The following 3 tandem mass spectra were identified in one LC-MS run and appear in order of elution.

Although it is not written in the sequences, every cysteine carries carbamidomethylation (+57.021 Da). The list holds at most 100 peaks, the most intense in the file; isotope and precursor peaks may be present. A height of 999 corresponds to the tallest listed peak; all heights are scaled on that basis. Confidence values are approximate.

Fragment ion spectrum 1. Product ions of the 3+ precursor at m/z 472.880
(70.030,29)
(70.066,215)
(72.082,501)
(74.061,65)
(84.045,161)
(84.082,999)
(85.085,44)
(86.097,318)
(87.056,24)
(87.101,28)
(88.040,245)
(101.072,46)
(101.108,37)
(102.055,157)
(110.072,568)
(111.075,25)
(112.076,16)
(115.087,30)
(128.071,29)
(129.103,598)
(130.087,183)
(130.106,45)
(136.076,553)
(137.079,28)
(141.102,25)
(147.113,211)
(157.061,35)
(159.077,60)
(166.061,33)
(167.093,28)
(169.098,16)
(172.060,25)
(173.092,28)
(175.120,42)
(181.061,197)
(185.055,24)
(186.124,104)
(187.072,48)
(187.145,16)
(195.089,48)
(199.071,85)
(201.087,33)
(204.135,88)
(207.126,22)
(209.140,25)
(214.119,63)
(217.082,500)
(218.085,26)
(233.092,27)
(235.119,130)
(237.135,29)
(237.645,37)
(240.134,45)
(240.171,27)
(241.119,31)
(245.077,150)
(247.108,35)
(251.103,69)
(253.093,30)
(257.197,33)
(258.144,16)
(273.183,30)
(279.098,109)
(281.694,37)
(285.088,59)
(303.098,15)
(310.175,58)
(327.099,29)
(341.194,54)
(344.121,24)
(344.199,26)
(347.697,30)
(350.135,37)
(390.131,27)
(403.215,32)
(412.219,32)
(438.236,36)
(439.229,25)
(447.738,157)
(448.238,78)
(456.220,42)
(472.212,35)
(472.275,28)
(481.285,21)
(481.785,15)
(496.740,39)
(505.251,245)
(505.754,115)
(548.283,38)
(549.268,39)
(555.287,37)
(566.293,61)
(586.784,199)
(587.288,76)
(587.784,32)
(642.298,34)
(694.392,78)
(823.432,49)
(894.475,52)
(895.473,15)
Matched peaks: 74.061 = y1++ | 84.045 = imm. E-H2O | 84.082 = imm. K-NH3 | 85.085 = imm. K-NH3 M+1 | 88.040 = a1+ | 101.072 = imm. Q | 101.108 = imm. K | 102.055 = imm. E | 129.103 = y1-H2O+ | 130.087 = y1-NH3+ | 130.106 = y1-H2O+ M+1 | 136.076 = imm. Y | 137.079 = imm. Y M+1 | 147.113 = y1+ | 217.082 = a2+ | 218.085 = a2+ M+1 | 245.077 = b2+ | 310.175 = y2+ | 347.697 = y5++ | 350.135 = internal YDA | 390.131 = b3-H2O+ | 403.215 = y6-H2O++ | 412.219 = y6++ | 438.236 = y3+ | 439.229 = y7-NH3++ | 447.738 = y7++ | 448.238 = y7++ M+1 | 496.740 = y8-NH3++ | 505.251 = y8++ | 505.754 = y8++ M+1 | 548.283 = y4-H2O+ | 549.268 = y4-NH3+ | 566.293 = y4+ | 586.784 = y9++ | 587.288 = y9++ M+1 | 587.784 = y9++ M+2 | 642.298 = y10-H2O++ | 694.392 = y5+ | 823.432 = y6+ | 894.475 = y7+ | 895.473 = y7+ M+1
Putative peptide: DEYDAEKQQYK
Conf.: confident
Calculated mass: 1415.6205 Da
Source protein: Aminopeptidase N (pepN, A0A6L9JHA6)

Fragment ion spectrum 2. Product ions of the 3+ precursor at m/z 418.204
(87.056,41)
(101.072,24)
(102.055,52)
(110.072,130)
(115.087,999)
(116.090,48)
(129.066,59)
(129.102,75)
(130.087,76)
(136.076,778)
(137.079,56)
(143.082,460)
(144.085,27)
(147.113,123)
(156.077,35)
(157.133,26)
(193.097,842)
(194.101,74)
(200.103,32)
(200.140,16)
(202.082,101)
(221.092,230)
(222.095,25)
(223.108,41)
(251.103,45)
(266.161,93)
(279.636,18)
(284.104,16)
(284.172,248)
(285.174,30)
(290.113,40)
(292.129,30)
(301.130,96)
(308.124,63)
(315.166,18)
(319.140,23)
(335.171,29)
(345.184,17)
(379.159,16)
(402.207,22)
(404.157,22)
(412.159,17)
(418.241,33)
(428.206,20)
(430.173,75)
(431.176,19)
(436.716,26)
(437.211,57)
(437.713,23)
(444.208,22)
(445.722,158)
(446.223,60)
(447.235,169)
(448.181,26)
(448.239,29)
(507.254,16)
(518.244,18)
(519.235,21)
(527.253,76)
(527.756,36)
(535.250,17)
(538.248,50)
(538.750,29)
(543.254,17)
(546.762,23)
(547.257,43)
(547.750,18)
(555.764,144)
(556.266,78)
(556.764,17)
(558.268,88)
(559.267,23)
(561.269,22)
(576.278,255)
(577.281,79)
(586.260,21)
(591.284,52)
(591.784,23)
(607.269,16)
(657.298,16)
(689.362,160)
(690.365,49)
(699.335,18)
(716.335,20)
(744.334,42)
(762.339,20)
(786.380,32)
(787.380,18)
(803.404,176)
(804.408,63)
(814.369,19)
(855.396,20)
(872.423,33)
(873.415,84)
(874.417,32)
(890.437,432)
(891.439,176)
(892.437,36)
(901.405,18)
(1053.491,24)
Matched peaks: 87.056 = imm. N | 101.072 = internal AG-CO | 102.055 = imm. E | 110.072 = imm. H | 115.087 = a2+ | 116.090 = a2+ M+1 | 129.066 = internal AG | 129.102 = y1-H2O+ | 130.087 = y1-NH3+ | 136.076 = imm. Y | 137.079 = imm. Y M+1 | 143.082 = b2+ | 144.085 = b2+ M+1 | 147.113 = y1+ | 193.097 = internal GY-CO | 194.101 = internal GY-CO M+1 | 200.103 = b3+ | 202.082 = internal SN | 221.092 = internal GY | 222.095 = internal GY M+1 | 223.108 = internal YS-CO | 251.103 = internal YS | 266.161 = y2-H2O+ | 279.636 = y4-H2O++ | 284.172 = y2+ | 285.174 = y2+ M+1 | 290.113 = internal GYS-H2O | 292.129 = internal AGY | 301.130 = internal YH | 308.124 = internal GYS | 315.166 = internal SNI | 345.184 = y5++ | 379.159 = internal AGYS | 402.207 = y6++ | 412.159 = internal EYH-H2O | 430.173 = internal EYH | 431.176 = internal EYH M+1 | 436.716 = y7-H2O++ | 437.211 = y7-NH3++ | 437.713 = y7-NH3++ M+1 | 444.208 = internal SNIE | 445.722 = y7++ | 446.223 = y7++ M+1 | 447.235 = y3+ | 448.239 = y3+ M+1 | 518.244 = y8-H2O++ | 527.253 = y8++ | 527.756 = y8++ M+1 | 543.254 = internal IEYH | 546.762 = y9-H2O++ | 555.764 = y9++ | 556.266 = y9++ M+1 | 556.764 = y9++ M+2 | 558.268 = y4-H2O+ | 559.267 = y4-H2O+ M+1 | 576.278 = y4+ | 577.281 = y4+ M+1 | 591.284 = y10++ | 591.784 = y10++ M+1 | 689.362 = y5+ | 690.365 = y5+ M+1 | 786.380 = y6-NH3+ | 787.380 = y6-NH3+ M+1 | 803.404 = y6+ | 804.408 = y6+ M+1 | 872.423 = y7-H2O+ | 873.415 = y7-NH3+ | 874.417 = y7-NH3+ M+1 | 890.437 = y7+ | 891.439 = y7+ M+1 | 892.437 = y7+ M+2 | 1053.491 = y8+
Putative peptide: AAGYSNIEYHK
Conf.: confident
Calculated mass: 1251.5884 Da
Source protein: D-3-phosphoglycerate dehydrogenase (serA, A0A6L9JLX6)

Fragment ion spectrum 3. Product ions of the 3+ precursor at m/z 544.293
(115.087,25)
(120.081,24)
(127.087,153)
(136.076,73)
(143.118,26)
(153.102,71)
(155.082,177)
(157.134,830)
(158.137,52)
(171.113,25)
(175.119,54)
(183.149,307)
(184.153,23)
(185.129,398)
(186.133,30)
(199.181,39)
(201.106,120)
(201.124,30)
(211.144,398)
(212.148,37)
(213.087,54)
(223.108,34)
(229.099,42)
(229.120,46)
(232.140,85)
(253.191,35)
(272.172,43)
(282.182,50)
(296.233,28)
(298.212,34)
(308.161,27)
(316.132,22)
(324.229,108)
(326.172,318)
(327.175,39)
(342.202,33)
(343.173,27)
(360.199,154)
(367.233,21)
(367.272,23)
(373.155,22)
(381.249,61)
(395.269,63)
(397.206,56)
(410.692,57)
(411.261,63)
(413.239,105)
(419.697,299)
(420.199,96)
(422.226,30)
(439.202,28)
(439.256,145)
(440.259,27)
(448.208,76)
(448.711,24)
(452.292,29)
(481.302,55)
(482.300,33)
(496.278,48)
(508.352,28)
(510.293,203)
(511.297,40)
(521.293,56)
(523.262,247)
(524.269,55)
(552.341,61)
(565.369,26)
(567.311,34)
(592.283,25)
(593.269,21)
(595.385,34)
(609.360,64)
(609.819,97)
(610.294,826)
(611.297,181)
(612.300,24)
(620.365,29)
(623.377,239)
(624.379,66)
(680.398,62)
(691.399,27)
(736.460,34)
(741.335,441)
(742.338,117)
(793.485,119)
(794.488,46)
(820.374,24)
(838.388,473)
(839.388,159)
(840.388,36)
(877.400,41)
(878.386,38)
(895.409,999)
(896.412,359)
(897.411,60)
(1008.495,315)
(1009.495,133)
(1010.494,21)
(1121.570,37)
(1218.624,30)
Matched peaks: 127.087 = internal GP-CO | 136.076 = imm. Y | 143.118 = internal IG-CO | 155.082 = internal GP | 157.134 = a2+ | 158.137 = a2+ M+1 | 171.113 = internal IG | 175.119 = y1+ | 183.149 = internal PL-CO | 184.153 = internal PL-CO M+1 | 185.129 = b2+ | 186.133 = b2+ M+1 | 201.106 = internal PM-CO | 201.124 = internal ID-CO | 211.144 = internal PL | 212.148 = internal PL M+1 | 213.087 = internal DP | 229.099 = internal PM | 229.120 = internal ID | 232.140 = y2+ | 298.212 = b3+ | 316.132 = internal PMS | 324.229 = internal PLI | 326.172 = internal IDP | 327.175 = internal IDP M+1 | 342.202 = internal IID | 343.173 = y3-NH3+ | 360.199 = y3+ | 373.155 = internal GPMS | 381.249 = internal PLIG | 410.692 = y7-H2O++ | 413.239 = b4+ | 419.697 = y7++ | 420.199 = y7++ M+1 | 439.202 = y8-H2O++ | 439.256 = internal IIDP | 440.259 = internal IIDP M+1 | 448.208 = y8++ | 448.711 = y8++ M+1 | 482.300 = a5+ | 510.293 = b5+ | 511.297 = b5+ M+1 | 523.262 = y4+ | 524.269 = y4+ M+1 | 592.283 = y5-H2O+ | 593.269 = y5-NH3+ | 595.385 = a6+ | 609.819 = y11++ | 610.294 = y5+ | 611.297 = y5+ M+1 | 612.300 = y5+ M+2 | 623.377 = b6+ | 624.379 = b6+ M+1 | 736.460 = b7+ | 741.335 = y6+ | 742.338 = y6+ M+1 | 793.485 = b8+ | 794.488 = b8+ M+1 | 820.374 = y7-H2O+ | 838.388 = y7+ | 839.388 = y7+ M+1 | 840.388 = y7+ M+2 | 877.400 = y8-H2O+ | 878.386 = y8-NH3+ | 895.409 = y8+ | 896.412 = y8+ M+1 | 897.411 = y8+ M+2 | 1008.495 = y9+ | 1009.495 = y9+ M+1 | 1010.494 = y9+ M+2 | 1121.570 = y10+ | 1218.624 = y11+
Putative peptide: AIIDPLIGPMSYQGR
Conf.: confident
Calculated mass: 1629.8549 Da
Source protein: Succinate--CoA ligase [ADP-forming] subunit beta (sucC, Q7N6V5)

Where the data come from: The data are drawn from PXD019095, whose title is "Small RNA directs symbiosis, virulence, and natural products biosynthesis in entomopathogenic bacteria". This one is from Photorhabdus laumondii. The study examines how the Hfq-dependent small RNA ArcZ controls specialized metabolite production in entomopathogenic bacteria by base-pairing with the mRNA of the repressor HexA. Label-free proteomics of bacterial cell pellets was used alongside transcriptomics to describe the regulon. Protease used: trypsin. The mass spectrometer was Q Exactive.